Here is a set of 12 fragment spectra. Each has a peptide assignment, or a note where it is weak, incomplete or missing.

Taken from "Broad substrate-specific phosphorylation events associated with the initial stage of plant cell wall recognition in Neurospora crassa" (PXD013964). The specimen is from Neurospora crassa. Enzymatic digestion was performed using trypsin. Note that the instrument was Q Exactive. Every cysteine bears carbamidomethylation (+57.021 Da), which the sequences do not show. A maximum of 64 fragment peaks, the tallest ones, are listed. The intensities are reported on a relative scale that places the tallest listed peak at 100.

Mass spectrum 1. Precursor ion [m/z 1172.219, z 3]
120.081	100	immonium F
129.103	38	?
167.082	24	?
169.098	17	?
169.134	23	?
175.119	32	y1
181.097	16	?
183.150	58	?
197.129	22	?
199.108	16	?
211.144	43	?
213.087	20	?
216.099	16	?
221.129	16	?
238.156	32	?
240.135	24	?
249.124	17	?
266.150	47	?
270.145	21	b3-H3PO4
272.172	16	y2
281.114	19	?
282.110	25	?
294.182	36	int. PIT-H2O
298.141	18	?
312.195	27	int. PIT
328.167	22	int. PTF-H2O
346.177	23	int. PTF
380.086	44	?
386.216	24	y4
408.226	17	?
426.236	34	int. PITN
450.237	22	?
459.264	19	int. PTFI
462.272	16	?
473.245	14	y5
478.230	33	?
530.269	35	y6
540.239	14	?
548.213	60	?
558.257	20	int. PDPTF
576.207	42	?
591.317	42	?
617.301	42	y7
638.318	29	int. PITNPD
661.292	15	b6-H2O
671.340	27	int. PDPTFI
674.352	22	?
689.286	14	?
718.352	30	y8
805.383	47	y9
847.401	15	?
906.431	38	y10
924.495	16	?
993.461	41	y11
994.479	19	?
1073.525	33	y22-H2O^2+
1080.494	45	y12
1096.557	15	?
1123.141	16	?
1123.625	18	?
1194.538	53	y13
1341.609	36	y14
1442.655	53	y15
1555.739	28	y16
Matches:
#1 SS(+79.97)LPITNPDPTFIPDSPVLTFNSSTSTSGSGGPR at M+1	35%
#2 S(+79.97)SLPITNPDPTFIPDSPVLTFNSSTSTSGSGGPR at M+1	20%
#3 SSLPITNPDPTFIPDS(+79.97)PVLTFNSSTSTSGSGGPR at M+1	15%
#4 SSLPIT(+79.97)NPDPTFIPDSPVLTFNSSTSTSGSGGPR at M+1	15%
Organism: Neurospora crassa
Measured neutral mass: 3513.635 Da (M+1 peak)

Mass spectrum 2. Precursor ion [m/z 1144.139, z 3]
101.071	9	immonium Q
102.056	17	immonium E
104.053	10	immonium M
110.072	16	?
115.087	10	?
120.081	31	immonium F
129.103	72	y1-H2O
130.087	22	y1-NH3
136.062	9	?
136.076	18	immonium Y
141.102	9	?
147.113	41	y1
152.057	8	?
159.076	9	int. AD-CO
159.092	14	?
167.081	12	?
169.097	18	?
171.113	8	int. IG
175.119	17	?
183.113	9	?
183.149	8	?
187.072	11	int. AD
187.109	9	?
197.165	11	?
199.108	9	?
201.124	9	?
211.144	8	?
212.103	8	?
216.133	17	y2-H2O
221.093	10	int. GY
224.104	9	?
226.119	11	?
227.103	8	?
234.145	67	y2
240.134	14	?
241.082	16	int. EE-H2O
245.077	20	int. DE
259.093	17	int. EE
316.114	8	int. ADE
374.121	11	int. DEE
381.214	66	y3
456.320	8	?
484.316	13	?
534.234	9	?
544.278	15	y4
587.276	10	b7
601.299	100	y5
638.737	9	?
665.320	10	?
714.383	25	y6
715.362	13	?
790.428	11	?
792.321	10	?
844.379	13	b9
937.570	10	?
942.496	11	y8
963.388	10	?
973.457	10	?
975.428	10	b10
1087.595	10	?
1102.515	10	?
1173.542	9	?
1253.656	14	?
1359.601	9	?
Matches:
#1 GGGGKTEQEMADEEEVDDAES(+79.97)NQDLIGYFSK at M+2	85%
Share of listed intensity explained: 63%
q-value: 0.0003
Organism: Neurospora crassa
Measured neutral mass: 3429.395 Da (M+2 peak)
Residues the ladder does not order: G1-E7, Q8-E9, A11-Q23, D24-L25

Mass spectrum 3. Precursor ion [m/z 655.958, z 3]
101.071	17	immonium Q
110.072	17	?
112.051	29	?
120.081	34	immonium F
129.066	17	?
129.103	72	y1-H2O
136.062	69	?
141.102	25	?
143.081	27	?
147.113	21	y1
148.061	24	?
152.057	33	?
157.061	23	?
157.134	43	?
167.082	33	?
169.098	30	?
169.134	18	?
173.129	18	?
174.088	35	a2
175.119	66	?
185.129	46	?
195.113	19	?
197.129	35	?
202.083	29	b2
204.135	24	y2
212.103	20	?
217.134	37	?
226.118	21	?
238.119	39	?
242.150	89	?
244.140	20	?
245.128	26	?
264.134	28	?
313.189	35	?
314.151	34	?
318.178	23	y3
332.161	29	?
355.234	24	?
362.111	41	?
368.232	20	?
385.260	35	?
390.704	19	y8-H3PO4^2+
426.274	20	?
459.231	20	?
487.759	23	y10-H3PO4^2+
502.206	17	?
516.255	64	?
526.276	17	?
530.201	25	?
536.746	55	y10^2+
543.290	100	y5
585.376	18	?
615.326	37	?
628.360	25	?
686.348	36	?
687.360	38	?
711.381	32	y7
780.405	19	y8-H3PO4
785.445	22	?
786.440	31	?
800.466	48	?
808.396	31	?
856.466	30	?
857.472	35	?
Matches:
#1 NSPFSMASAPPS(+79.97)PAPQNGK at M+1	90%
Share of listed intensity explained: 24%
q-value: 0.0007
Organism: Neurospora crassa
Measured neutral mass: 1964.852 Da (M+1 peak)
Residues the ladder does not order: N1-S2, P3-A9, P10-S12, P13-A14, P15-Q16

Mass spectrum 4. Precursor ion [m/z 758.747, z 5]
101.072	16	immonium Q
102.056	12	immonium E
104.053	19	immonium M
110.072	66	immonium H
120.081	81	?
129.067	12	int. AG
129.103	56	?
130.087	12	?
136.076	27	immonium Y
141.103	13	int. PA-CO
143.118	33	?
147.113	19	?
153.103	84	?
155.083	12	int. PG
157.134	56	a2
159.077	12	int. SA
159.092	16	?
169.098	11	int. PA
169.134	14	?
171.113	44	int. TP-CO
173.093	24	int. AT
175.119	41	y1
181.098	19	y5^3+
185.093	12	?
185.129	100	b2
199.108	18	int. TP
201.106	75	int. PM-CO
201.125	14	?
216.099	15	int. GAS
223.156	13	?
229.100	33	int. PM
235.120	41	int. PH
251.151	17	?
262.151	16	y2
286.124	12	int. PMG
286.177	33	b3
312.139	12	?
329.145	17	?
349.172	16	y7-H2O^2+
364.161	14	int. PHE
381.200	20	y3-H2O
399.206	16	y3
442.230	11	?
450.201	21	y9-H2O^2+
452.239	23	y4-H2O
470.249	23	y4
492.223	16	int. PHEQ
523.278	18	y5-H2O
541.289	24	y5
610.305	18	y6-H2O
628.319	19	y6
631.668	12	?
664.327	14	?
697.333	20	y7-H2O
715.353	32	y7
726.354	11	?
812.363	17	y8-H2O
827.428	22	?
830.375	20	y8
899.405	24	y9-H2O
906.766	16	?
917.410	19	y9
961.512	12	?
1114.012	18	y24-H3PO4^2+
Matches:
#1 LATPMGSTTIPHEQPAGRPGAQGYSAS(+79.97)GASDSSAAHSR at M+1	30%
#2 LATPMGSTTIPHEQPAGRPGAQGYS(+79.97)ASGASDSSAAHSR at M+1	25%
#3 LATPMGSTTIPHEQPAGRPGAQGYSASGAS(+79.97)DSSAAHSR at M+1	15%
#4 LATPMGSTTIPHEQPAGRPGAQGYSASGASDS(+79.97)SAAHSR at M+1	5%
Measured neutral mass: 3788.699 Da (M+1 peak)

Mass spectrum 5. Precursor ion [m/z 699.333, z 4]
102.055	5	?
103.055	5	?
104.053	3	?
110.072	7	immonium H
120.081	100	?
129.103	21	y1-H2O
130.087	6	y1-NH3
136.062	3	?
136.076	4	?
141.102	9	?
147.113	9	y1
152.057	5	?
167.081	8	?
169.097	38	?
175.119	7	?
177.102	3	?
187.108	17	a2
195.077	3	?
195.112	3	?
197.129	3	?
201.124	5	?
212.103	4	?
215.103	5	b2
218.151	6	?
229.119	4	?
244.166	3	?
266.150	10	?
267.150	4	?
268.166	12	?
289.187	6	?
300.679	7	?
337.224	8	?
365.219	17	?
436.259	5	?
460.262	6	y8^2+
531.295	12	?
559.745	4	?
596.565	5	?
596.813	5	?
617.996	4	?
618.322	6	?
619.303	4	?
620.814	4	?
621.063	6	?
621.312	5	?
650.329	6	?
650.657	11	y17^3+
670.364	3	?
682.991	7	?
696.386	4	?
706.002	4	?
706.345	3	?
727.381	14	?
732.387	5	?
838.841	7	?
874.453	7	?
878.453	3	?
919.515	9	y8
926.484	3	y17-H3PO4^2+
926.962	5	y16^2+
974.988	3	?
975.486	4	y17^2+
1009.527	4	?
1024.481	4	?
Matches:
#1 DVPPAVPS(+79.97)PPSHSTRTS(+79.97)PPRPHSTK at M+2	30%
#2 DVPPAVPS(+79.97)PPS(+79.97)HSTRTSPPRPHSTK at M+2	10%
#3 DVPPAVPS(+79.97)PPSHS(+79.97)TRTSPPRPHSTK at M+2	10%
#4 DVPPAVPS(+79.97)PPSHST(+79.97)RTSPPRPHSTK at M+2	5%
Measured neutral mass: 2793.303 Da (M+2 peak)

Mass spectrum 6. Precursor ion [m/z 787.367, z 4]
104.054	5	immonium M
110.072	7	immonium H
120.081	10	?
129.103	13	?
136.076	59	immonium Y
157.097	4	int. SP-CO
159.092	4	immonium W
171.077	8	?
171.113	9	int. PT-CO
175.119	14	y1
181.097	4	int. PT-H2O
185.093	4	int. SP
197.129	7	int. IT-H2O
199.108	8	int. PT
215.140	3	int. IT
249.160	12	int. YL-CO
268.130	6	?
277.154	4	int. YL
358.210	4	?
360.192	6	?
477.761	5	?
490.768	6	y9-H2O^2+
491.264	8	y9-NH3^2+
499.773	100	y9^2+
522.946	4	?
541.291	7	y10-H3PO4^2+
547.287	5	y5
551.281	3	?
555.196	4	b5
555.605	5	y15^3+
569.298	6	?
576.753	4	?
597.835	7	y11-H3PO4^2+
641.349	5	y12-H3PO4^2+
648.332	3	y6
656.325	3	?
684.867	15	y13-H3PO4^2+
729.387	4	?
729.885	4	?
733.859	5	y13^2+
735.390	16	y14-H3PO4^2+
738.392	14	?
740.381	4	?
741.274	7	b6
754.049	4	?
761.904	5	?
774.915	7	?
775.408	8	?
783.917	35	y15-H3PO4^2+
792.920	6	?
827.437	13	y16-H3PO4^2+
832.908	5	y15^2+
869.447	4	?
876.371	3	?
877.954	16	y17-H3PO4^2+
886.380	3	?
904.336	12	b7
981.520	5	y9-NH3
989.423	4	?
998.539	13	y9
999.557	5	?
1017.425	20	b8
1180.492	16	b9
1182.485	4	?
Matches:
#1 MNGDHWYLYITSPTSSLT(+79.97)PPRTPTSSR at M+1	98%
Share of listed intensity explained: 76%
Organism: Neurospora crassa
Measured neutral mass: 3145.439 Da (M+1 peak)
Residues the ladder does not order: M1-H5, I10-S12, P13-T14, S15-T18, P19-R21, P23-S26

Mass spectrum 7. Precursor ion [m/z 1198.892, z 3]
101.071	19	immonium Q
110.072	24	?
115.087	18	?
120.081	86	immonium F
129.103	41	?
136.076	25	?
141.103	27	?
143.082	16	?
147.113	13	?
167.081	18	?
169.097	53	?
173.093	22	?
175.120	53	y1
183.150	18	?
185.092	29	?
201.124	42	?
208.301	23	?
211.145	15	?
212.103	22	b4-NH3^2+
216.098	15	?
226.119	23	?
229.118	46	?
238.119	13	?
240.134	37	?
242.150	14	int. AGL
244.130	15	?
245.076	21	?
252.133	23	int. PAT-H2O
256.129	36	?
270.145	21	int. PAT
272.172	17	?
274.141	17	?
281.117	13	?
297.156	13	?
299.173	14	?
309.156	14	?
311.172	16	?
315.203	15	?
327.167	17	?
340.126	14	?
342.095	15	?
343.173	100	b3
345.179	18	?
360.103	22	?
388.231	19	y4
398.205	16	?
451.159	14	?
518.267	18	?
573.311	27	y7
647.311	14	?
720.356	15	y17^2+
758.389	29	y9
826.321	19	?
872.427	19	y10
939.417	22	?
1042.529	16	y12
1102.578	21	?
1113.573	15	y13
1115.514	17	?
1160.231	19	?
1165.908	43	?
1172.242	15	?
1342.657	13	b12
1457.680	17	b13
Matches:
#1 RADPPLSLGCFQDPATLFS(+79.97)PGGDAGLNGQGGAGGVR at M+2	65%
#2 RADPPLSLGCFQDPAT(+79.97)LFSPGGDAGLNGQGGAGGVR at M+2	15%
#3 RADPPLS(+79.97)LGCFQDPATLFSPGGDAGLNGQGGAGGVR at M+2	5%
Organism: Neurospora crassa
Measured neutral mass: 3593.654 Da (M+2 peak)

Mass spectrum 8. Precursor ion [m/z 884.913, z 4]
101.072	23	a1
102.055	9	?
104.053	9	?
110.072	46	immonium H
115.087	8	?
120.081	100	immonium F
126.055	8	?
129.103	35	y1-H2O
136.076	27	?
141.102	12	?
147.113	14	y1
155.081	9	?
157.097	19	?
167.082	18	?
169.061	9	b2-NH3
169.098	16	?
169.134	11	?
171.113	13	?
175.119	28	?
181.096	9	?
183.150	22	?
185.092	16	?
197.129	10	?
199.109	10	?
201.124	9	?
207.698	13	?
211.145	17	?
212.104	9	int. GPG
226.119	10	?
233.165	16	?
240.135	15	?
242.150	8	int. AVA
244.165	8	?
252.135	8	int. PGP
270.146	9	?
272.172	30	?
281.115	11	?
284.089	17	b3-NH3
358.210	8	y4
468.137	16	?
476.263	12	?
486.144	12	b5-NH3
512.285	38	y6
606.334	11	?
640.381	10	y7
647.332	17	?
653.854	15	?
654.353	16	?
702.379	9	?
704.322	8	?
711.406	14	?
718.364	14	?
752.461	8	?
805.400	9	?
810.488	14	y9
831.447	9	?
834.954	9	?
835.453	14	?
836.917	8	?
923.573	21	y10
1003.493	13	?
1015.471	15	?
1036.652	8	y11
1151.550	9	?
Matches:
#1 QGDSDFDTS(+79.97)PNASRPTT(+79.97)PAVASHLLVAKPGPGGK at M+1	20%
#2 QGDSDFDTS(+79.97)PNAS(+79.97)RPTTPAVASHLLVAKPGPGGK at M+1	5%
#3 QGDSDFDTS(+79.97)PNASRPT(+79.97)TPAVASHLLVAKPGPGGK at M+1	5%
Measured neutral mass: 3535.623 Da (M+1 peak)

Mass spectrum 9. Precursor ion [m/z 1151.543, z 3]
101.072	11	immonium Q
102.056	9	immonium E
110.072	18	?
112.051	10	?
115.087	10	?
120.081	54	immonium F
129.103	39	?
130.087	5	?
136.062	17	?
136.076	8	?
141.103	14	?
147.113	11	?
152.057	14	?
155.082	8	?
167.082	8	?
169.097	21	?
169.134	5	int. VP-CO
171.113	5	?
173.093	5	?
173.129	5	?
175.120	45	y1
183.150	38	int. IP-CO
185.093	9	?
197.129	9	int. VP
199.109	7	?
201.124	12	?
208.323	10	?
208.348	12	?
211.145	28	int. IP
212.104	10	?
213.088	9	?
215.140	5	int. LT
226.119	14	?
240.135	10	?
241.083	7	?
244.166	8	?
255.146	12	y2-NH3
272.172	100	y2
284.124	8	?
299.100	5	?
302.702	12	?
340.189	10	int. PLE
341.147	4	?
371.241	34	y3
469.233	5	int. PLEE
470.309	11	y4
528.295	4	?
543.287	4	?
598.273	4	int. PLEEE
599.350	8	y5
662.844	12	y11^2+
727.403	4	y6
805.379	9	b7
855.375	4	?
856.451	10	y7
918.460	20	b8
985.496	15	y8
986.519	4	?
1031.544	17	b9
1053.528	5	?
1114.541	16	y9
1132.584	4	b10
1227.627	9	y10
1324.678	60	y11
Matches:
#1 KAIDDDFILTIS(+79.97)DNEEDIPLEEEQEVVPR at M+1	85%
#2 KAIDDDFILT(+79.97)ISDNEEDIPLEEEQEVVPR at M+1	10%
Share of listed intensity explained: 61%
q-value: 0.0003
Organism: Neurospora crassa
Measured neutral mass: 3451.607 Da (M+1 peak)
Residues the ladder does not order: K1-F7, I11-I18

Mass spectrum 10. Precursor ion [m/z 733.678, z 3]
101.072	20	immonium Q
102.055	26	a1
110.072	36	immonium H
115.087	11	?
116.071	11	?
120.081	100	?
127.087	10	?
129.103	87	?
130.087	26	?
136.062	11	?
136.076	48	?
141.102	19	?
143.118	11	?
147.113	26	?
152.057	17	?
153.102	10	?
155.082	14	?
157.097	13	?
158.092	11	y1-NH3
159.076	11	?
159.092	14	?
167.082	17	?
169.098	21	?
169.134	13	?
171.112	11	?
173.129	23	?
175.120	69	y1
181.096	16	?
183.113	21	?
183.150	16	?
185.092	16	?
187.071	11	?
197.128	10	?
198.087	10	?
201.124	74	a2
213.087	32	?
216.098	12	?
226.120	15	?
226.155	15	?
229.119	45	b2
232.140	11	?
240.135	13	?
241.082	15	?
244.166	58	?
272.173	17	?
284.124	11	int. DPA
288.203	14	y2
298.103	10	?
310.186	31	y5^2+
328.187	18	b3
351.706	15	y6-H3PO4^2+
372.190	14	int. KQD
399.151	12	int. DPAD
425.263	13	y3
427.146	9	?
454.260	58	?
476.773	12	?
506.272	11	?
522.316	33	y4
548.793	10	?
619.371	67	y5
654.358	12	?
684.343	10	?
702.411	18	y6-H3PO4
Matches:
#1 EVVVKQDPADDSN(+0.98)T(+79.97)PPHLR at M+1	55%
#2 EVVVKQDPADDSNT(+79.97)PPHLR at M+2	15%
#3 EVVVKQ(+0.98)DPADDSNT(+79.97)PPHLR at M+1	10%
Measured neutral mass: 2198.012 Da (M+1 peak)

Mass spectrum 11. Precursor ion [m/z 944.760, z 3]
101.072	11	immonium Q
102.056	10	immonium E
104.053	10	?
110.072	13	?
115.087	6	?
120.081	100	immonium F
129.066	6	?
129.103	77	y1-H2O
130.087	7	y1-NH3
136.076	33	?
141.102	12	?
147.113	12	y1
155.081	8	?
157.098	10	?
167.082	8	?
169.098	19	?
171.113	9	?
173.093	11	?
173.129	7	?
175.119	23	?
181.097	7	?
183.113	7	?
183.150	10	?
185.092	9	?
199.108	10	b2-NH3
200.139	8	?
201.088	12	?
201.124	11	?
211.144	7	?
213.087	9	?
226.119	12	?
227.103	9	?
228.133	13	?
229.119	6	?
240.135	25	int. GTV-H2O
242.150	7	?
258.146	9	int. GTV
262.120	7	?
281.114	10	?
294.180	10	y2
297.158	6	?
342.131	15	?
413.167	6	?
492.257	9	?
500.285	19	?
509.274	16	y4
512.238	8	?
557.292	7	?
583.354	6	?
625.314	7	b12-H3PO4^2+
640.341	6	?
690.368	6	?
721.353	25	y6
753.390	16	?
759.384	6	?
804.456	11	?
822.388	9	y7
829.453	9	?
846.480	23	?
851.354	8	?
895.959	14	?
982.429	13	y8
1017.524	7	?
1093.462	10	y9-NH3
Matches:
#1 KSS(+79.97)SGTVKFDETFNIQCTPDSQFK at M+1	20%
#2 KSSSGTVKFDET(+79.97)FNIQCTPDSQFK at M+1	20%
#3 KSSS(+79.97)GTVKFDETFNIQCTPDSQFK at M+1	20%
#4 KSSSGT(+79.97)VKFDETFNIQCTPDSQFK at M+1	15%
Measured neutral mass: 2831.258 Da (M+1 peak)

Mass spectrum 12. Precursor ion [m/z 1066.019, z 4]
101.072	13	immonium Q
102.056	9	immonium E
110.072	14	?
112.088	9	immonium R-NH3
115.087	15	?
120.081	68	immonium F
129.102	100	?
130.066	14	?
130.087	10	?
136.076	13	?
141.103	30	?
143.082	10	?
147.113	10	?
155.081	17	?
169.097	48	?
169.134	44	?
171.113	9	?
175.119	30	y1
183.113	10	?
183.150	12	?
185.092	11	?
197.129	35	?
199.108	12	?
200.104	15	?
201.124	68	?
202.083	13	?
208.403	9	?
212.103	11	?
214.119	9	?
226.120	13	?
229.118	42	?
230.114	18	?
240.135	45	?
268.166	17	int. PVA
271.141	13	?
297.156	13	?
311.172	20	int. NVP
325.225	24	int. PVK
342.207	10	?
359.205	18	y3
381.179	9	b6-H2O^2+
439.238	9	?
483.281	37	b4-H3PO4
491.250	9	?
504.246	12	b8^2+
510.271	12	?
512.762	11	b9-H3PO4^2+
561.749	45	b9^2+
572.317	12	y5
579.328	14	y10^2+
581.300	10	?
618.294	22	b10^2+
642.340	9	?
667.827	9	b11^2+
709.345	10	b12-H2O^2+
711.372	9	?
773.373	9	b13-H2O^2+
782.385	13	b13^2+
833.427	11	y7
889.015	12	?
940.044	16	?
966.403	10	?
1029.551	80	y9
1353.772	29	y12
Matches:
#1 RRTS(+79.97)PTIDDIVTQLEDEEEDDTPVAPVKPVFNNVPSR at M+2	75%
#2 RRT(+79.97)SPTIDDIVTQLEDEEEDDTPVAPVKPVFNNVPSR at M+2	10%
Organism: Neurospora crassa
Measured neutral mass: 4260.047 Da (M+2 peak)